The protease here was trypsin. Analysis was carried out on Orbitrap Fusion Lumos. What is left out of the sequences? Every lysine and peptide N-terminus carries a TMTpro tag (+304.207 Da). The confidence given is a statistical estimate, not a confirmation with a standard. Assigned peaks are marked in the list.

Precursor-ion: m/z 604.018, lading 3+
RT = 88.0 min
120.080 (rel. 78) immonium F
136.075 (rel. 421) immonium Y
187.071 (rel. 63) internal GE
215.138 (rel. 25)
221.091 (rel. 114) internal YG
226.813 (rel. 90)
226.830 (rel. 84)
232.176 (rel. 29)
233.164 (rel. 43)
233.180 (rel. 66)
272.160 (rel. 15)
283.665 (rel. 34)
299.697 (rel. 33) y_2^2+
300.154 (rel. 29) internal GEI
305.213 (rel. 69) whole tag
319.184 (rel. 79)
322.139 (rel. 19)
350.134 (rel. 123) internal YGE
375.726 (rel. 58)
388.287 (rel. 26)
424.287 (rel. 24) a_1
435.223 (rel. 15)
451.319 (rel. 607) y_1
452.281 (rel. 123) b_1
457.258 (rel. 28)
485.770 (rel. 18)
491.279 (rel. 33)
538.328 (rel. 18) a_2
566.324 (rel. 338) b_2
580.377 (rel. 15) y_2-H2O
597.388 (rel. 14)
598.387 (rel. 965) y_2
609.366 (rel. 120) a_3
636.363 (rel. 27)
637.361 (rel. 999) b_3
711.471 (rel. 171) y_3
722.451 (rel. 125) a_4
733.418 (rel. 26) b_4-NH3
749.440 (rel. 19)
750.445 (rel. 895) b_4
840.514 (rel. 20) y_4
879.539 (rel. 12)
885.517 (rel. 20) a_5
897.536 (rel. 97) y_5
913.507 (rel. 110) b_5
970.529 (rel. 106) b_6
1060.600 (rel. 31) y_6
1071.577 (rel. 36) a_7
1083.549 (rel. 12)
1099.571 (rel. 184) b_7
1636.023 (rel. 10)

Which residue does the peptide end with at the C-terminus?
K, lysine.

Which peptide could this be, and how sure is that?
FNALYGEIFK [0.99]

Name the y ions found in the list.
y1, y2, y3, y4, y5 and y6.